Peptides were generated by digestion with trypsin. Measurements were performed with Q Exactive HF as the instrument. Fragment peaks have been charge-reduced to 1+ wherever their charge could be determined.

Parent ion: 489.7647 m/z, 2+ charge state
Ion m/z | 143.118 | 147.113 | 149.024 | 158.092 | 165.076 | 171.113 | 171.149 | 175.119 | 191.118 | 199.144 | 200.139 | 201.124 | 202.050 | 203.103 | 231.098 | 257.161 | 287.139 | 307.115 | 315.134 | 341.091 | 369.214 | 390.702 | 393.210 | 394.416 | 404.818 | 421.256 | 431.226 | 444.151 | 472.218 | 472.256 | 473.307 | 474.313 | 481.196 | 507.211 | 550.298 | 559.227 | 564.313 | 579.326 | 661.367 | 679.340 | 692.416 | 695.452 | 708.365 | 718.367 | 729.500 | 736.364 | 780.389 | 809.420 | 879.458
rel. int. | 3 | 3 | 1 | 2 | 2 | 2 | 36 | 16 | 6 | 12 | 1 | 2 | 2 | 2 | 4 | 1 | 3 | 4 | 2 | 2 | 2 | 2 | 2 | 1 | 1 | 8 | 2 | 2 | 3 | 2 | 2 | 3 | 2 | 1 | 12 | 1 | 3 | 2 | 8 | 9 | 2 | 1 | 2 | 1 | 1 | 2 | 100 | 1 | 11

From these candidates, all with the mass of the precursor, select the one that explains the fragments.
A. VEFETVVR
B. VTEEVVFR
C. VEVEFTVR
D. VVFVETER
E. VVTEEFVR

Answer: E

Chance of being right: 0.99
Peaks accounted for:
158.092	y1-NH3
171.149	a2
175.119	y1
199.144	b2
201.124	internal VT
203.103	internal TE-CO
231.098	internal TE
257.161	y2-NH3
390.702	y6++
421.256	y3
431.226	y7-H2O++
507.211	internal TEEF
550.298	y4
679.340	y5
780.389	y6
879.458	y7